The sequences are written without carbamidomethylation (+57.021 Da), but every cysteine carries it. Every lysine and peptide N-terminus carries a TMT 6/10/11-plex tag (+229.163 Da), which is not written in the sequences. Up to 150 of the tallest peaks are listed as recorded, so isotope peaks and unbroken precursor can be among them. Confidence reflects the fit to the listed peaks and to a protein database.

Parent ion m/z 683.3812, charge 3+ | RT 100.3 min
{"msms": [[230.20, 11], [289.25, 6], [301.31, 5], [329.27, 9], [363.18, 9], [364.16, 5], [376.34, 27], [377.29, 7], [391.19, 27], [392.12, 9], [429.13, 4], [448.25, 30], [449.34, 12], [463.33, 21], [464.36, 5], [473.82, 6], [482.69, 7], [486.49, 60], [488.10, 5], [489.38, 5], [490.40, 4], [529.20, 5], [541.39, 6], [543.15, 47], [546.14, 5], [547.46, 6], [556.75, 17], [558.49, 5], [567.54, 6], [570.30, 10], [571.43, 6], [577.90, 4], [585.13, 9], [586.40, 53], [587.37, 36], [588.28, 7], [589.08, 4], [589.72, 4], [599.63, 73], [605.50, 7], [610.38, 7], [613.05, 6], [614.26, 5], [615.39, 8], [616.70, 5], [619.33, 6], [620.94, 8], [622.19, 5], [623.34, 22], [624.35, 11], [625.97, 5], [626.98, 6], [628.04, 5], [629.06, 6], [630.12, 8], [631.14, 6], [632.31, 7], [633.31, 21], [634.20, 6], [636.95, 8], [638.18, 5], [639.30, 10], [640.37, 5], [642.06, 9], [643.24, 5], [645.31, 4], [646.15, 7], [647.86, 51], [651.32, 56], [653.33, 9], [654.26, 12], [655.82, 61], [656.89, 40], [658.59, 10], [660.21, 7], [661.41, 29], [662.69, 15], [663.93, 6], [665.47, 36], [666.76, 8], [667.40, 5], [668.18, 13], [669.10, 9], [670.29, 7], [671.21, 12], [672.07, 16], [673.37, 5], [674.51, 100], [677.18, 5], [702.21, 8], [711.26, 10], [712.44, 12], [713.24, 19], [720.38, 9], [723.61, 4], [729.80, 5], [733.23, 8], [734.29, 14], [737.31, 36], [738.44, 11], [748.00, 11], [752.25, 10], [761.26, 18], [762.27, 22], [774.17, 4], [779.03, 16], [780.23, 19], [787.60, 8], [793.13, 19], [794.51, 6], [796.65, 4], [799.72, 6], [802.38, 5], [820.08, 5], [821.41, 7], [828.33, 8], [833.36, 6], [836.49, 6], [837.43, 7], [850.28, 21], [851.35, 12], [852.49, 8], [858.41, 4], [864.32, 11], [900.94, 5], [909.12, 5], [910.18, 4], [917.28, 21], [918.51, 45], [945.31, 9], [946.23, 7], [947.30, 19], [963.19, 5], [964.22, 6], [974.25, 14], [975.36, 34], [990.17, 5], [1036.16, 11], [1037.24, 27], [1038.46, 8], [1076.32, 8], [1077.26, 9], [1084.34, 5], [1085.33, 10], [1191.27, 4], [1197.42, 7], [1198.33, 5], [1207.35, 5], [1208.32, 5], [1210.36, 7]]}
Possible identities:
1. RIMPEDIIIN[Deamidated]CSK, probability 0.85
Calculated monoisotopic mass: 2047.1212 Da
Backbone bonds with an ion: 8 of 12
From protein: DNA topoisomerase 1 (TOP1, P11387)
Organism: Homo sapiens
Precursor neutral mass: 2047.122 Da
Identified fragments: 599.63 -> b8++, 655.82 -> b9++, 486.49 -> b6++, 543.15 -> b7++, 661.41 -> y9++, 376.34 -> y1, 623.34 -> y3, 463.33 -> y2, 624.35 -> y3 isotope, 720.38 -> y4-H2O, 377.29 -> y1 isotope, 464.36 -> y2 isotope

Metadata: The origin of the sample is Homo sapiens. Sample conditions: run type: fraction series; material: hiPSC-derived pancreatic endocrine cells and adult pancreatic islets (mixed in TMT pool); extract: basic pH reversed-phase peptide fraction. Digestion: trypsin. Fragmentation: CID; instrument: Orbitrap Fusion. Fragments were measured at unit resolution, so match them within 0.5 m/z.